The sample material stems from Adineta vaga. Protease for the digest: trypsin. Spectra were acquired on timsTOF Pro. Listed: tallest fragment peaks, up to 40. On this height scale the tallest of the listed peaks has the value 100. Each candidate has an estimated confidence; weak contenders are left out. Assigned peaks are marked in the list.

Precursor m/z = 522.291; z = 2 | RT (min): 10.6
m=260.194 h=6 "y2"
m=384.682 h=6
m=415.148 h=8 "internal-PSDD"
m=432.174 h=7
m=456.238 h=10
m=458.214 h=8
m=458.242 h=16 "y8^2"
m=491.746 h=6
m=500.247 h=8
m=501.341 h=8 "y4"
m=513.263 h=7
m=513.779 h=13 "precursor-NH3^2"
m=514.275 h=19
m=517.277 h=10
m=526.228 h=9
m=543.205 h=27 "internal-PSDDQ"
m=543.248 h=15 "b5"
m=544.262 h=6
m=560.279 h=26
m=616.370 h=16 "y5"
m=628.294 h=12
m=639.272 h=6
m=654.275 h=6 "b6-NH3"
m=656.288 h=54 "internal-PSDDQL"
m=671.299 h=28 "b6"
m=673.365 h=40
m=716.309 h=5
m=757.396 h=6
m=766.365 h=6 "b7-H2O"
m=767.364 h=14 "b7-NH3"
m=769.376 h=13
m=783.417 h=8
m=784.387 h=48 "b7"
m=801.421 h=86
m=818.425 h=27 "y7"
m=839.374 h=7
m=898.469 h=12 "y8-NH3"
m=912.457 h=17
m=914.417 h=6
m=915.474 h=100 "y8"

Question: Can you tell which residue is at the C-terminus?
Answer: Lysine, K.

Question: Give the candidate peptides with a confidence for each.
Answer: KPSDDQLLK (0.99)

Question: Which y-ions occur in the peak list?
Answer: y2, y4, y5, y7 and y8.

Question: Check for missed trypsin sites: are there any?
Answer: There are none.

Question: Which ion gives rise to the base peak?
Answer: The peak at m/z 915.474 is assigned to y8, which represents the last 8 residues (PSDDQLLK), charge 1+.

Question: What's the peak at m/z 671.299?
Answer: The signal at m/z 671.299 is annotated b6: the first 6 residues (KPSDDQ), charge 1+.